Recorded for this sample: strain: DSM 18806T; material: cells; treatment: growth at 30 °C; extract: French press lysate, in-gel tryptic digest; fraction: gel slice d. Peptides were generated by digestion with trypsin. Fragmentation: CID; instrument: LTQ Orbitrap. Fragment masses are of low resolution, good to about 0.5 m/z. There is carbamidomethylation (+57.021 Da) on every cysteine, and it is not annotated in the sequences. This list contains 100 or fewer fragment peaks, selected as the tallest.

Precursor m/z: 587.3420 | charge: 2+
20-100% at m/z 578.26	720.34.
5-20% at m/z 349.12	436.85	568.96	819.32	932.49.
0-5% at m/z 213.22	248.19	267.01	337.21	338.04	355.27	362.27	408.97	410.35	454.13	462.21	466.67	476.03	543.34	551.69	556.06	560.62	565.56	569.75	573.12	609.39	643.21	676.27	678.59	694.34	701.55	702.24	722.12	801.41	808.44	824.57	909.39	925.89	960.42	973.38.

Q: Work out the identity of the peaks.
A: 349.12 = y3 +TTK | 462.21 = y4 +L | 720.34 = y6 +EE | 819.32 = y7 +V | 932.49 = y8 +L | 466.67 = y8²⁺ | 355.27 = b3 +QLL | 454.13 = b4 +V | 337.21 = b3-H2O | 578.26 = prec-H2O²⁺

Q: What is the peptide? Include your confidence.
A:
* QLLVEELTTK (high, 99%)

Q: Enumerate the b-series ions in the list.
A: b3 and b4.

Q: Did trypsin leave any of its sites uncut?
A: There are none.